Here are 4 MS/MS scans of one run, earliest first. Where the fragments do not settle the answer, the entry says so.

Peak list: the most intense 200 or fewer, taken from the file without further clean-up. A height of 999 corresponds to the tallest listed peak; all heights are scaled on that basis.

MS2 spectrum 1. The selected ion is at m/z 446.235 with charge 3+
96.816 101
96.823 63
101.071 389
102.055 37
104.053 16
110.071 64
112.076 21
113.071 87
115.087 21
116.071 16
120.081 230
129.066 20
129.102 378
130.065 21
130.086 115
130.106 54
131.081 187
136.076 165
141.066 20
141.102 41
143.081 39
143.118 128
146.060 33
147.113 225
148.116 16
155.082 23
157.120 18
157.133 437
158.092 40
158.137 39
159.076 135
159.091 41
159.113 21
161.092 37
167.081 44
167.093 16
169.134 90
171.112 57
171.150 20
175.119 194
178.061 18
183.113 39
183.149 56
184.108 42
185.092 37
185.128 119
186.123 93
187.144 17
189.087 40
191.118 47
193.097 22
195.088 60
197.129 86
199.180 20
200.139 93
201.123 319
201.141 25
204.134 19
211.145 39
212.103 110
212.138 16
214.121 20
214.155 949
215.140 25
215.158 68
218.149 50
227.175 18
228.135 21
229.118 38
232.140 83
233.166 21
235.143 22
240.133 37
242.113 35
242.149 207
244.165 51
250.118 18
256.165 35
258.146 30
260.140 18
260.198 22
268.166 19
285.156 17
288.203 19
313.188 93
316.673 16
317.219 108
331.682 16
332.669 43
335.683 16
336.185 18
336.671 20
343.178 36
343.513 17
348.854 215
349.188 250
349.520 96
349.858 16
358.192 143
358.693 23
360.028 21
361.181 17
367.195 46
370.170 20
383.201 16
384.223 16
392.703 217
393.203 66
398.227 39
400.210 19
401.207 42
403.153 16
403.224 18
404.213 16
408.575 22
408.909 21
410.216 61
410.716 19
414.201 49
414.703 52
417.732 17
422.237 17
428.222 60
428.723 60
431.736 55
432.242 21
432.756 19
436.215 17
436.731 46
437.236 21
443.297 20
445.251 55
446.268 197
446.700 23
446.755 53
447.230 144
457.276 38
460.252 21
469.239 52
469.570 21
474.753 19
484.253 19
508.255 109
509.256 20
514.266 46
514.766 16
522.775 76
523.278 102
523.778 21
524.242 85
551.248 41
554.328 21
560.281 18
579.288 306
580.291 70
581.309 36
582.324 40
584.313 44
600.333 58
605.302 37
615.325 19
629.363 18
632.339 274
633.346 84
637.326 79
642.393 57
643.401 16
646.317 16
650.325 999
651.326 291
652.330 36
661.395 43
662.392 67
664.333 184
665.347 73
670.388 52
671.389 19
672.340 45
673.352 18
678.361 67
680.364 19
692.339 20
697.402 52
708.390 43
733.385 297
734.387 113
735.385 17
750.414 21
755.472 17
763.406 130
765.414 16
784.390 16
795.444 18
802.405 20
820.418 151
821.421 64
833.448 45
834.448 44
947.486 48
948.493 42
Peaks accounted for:
  175.119 y1
  361.181 y2
  508.255 y3
  664.333 y5
  332.669 y5++
  763.406 y6
  460.252 y7++
  673.352 b5
  158.092 y1-NH3
  343.178 y2-H2O
  646.317 y5-H2O
  120.081 F immonium
  509.256 y3 isotope
Sequence: TRC[+57.0215]RVVGFE[+57.0215]R
Estimated confidence: very low, 35%
Precursor neutral mass: 1335.683 Da

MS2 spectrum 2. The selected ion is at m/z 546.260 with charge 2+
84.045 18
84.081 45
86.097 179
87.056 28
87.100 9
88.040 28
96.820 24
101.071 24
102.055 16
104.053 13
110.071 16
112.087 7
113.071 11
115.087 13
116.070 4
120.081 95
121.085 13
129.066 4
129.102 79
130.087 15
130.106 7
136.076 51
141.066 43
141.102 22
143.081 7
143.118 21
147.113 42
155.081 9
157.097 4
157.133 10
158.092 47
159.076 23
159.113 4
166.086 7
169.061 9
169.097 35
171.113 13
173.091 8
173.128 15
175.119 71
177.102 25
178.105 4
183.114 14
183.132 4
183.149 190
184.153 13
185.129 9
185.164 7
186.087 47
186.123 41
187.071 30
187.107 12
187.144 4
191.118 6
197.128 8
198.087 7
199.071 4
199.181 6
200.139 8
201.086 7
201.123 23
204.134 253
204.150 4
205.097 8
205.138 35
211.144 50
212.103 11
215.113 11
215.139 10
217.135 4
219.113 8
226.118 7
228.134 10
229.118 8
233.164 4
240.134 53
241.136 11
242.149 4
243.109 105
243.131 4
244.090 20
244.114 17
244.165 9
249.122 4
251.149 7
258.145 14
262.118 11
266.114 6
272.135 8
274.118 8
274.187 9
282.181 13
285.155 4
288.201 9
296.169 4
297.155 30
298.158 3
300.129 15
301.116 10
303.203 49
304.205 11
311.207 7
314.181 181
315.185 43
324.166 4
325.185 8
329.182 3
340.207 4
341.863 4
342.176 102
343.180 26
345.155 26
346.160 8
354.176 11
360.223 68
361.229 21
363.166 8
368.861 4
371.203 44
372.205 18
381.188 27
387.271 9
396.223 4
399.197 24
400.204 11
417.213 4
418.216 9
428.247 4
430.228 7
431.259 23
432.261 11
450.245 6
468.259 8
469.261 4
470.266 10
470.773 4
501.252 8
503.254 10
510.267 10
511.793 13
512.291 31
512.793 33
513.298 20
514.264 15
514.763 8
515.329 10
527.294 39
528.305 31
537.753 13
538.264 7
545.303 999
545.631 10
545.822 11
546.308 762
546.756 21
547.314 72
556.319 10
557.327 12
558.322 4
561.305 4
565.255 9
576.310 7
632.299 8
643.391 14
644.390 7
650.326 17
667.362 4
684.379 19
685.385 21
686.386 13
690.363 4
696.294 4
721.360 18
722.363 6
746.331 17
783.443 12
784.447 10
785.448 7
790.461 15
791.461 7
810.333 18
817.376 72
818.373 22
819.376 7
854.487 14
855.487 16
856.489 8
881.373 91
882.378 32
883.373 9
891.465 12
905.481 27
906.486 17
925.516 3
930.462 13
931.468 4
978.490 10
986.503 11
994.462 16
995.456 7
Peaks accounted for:
  175.119 y1
  418.216 y3
  565.255 y4
  696.294 y5
  810.333 y6
  881.373 y7
  994.462 y8
  211.144 b2
  282.181 b3
  396.223 b4
  158.092 y1-NH3
  632.299 y5-CH4SO
  817.376 y7-CH4SO
  930.462 y8-CH4SO
  183.149 a2
  514.264 p-CH4SO++
  86.097 L/I immonium
  87.056 N immonium
  104.053 M immonium
  112.087 R-NH3 immonium
  87.100 L/I immonium isotope
  184.153 a2 isotope
  514.763 p-CH4SO++ isotope
  818.373 y7-CH4SO isotope
  819.376 y7-CH4SO 2nd isotope
  882.378 y7 isotope
  931.468 y8-CH4SO isotope
Sequence: PIANMM[+15.9949]GWR
Estimated confidence: moderate, 65%
Also possible: PIANM[+15.9949]MGWR, very low, 5%
The peaks do not settle the modification site.
Precursor neutral mass: 1090.505 Da

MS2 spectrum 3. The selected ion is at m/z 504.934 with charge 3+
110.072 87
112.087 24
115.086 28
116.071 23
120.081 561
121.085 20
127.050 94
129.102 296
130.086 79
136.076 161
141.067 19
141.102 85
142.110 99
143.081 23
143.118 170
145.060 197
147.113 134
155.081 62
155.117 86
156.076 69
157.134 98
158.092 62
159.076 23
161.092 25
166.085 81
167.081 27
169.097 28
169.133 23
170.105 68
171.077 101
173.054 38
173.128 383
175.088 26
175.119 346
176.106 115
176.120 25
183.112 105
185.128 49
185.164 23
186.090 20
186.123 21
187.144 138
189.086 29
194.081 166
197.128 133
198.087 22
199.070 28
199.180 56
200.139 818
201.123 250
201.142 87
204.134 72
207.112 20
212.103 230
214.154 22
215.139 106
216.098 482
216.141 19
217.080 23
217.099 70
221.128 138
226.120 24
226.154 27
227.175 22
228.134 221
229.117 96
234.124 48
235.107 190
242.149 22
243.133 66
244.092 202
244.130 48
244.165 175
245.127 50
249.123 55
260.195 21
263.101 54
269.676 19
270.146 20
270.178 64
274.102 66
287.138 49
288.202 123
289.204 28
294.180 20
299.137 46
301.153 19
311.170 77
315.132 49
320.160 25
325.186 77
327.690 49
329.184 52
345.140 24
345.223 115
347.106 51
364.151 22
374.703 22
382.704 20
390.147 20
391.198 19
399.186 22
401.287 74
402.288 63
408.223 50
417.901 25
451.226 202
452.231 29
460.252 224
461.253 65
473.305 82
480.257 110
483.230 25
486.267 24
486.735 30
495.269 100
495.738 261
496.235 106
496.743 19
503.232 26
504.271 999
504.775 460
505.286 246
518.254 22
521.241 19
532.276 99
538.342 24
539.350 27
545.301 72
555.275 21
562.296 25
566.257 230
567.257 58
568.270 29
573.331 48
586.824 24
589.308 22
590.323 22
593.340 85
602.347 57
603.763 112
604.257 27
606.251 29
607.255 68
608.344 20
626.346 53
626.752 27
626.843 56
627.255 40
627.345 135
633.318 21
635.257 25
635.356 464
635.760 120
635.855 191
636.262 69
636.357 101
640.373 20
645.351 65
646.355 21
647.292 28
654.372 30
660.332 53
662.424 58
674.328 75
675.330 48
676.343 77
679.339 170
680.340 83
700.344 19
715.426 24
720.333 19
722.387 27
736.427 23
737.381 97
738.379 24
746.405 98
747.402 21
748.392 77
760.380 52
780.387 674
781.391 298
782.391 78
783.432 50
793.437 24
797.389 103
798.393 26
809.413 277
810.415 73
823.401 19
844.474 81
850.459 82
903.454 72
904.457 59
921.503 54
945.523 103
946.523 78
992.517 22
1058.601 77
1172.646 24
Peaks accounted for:
  147.113 y1
  244.165 y2
  473.305 y4
  602.347 y5
  715.426 y6
  844.474 y7
  945.523 y8
  1058.601 y9
  1172.646 y10
  586.824 y10++
  635.356 y11++
  173.054 b1
  244.092 b2
  568.270 b5
  129.102 y1-H2O
  130.086 y1-NH3
  226.154 y2-H2O
  626.346 y11-H2O++
  626.843 y11-NH3++
  145.060 a1
  216.098 a2
  217.099 a2 isotope
  635.855 y11++ isotope
  636.357 y11++ 2nd isotope
  946.523 y8 isotope
Sequence: [+57.0215]-DAPNLTELETKPK
Estimated confidence: low, 45%
Also possible: D[+57.0215]APNLTELETKPK, very low, 25%
The peaks do not settle the modification site.
Precursor neutral mass: 1511.780 Da

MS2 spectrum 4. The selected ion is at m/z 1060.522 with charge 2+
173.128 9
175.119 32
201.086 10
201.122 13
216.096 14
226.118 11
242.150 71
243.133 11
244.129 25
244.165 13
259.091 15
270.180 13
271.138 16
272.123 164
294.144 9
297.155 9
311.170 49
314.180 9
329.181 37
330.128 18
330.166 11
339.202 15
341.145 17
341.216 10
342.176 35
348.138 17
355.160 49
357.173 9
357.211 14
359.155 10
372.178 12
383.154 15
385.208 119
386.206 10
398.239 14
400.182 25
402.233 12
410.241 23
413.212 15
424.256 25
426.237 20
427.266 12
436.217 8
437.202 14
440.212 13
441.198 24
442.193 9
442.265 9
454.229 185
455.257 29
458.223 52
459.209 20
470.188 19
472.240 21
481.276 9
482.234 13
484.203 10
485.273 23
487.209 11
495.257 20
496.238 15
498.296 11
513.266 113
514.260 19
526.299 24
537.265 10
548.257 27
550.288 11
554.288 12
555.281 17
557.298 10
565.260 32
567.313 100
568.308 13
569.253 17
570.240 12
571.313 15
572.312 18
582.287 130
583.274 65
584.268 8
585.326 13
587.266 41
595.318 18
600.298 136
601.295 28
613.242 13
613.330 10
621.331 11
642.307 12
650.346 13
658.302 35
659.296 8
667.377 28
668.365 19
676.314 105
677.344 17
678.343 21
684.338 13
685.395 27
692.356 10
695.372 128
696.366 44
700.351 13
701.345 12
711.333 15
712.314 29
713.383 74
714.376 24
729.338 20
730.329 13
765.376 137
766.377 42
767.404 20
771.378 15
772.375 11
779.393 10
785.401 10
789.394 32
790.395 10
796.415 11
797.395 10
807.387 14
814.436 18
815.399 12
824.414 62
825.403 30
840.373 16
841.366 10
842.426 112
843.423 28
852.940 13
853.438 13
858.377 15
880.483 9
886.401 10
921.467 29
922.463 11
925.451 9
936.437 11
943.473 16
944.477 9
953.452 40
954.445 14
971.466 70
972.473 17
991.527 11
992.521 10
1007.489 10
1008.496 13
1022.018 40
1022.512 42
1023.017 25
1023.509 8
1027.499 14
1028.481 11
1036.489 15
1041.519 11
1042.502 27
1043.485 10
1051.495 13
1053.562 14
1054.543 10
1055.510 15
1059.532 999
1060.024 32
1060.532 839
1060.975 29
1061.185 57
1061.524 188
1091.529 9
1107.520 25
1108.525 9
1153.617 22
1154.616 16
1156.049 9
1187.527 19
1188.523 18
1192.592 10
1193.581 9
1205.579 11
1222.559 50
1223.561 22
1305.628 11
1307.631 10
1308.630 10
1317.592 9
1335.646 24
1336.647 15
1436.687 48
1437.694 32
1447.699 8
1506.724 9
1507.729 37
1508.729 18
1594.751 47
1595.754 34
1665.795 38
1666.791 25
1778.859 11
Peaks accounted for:
  765.376 y7
  921.467 y9
  1036.489 y10
  1107.520 y11
  1222.559 y12
  1335.646 y13
  1436.687 y14
  1507.729 y15
  1594.751 y16
  1665.795 y17
  1778.859 y18
  925.451 y19++
  271.138 b4
  342.176 b5
  455.257 b6
  526.299 b7
  613.330 b8
  785.401 b10
  242.150 y2-H2O
  243.133 y2-NH3
  595.318 b8-H2O
  767.404 b10-H2O
  880.483 b11-H2O
  314.180 a5
  427.266 a6
  1060.532 p++
  766.377 y7 isotope
  922.463 y9 isotope
  1108.525 y11 isotope
  1223.561 y12 isotope
  1336.647 y13 isotope
  1437.694 y14 isotope
  1508.729 y15 isotope
  1595.754 y16 isotope
  1666.791 y17 isotope
Sequence: GAAAALASATIDADGVPSGYTP[+15.9949]K
Estimated confidence: very low, 30%
Also possible: GAAAALASATIDADGVP[+15.9949]SGYTPK, very low, 10%
The peaks do not settle the modification site.
Precursor neutral mass: 2119.029 Da

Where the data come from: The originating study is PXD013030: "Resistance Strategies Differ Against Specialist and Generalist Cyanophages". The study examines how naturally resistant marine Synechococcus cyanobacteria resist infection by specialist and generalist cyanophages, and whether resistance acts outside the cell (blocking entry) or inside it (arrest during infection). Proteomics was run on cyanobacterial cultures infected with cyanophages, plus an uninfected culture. The proteins had been digested by trypsin. The spectra come from Q Exactive, and fragmentation was by HCD.